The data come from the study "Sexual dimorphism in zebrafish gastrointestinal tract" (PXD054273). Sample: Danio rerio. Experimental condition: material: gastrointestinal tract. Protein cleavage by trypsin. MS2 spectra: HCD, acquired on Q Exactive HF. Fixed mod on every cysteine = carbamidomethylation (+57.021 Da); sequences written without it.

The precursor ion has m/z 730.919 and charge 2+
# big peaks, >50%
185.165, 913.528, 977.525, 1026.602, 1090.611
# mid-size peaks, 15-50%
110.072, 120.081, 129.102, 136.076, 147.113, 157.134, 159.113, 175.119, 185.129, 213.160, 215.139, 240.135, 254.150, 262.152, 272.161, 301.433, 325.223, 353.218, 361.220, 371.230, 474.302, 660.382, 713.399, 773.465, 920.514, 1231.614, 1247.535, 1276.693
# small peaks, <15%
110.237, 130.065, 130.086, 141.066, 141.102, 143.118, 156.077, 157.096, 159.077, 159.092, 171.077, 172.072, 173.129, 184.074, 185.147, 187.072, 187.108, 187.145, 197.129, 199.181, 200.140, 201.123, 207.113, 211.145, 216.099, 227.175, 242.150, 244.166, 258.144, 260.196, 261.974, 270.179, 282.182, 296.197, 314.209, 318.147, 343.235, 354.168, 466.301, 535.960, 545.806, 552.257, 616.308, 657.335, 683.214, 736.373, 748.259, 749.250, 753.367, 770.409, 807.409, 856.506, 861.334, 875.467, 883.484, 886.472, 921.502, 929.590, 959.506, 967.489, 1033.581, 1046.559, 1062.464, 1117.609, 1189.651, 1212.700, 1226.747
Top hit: LASVLGM[Oxidation]IWIVSR (confidence 0.99)
Molecular formula: C67H113N17O17S; Calculated mass: 1459.8221 Da; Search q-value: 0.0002; Source protein: Glutathione S-transferase 3, mitochondrial (mgst3a, Q7ZUH8); Residues: 85-97; Protein's organism: Danio rerio; Neutral mass: 1459.823 Da; Order not shown by the fragments: L1-A2
Explained peaks:
- a2, 157.134
- immonium W, 159.092
- y1, 175.119
- b2, 185.129
- internal ASV-H2O, 240.135
- a3, 244.166
- b3-H2O, 254.150
- internal ASV, 258.144
- y2, 262.152
- internal VLG, 270.179
- b3, 272.161
- internal LGM[Oxidation], 318.147
- a4, 343.235
- b4-H2O, 353.218
- y3, 361.220
- b4, 371.230
- b5-H2O, 466.301
- y4, 474.302
- y9²⁺, 545.806
- y5, 660.382
- y6, 773.465
- y7-CH4SO, 856.506
- y8-CH4SO, 913.528
- y7, 920.514
- y8-H2O, 959.506
- y8, 977.525
- y9, 1090.611
- y11, 1276.693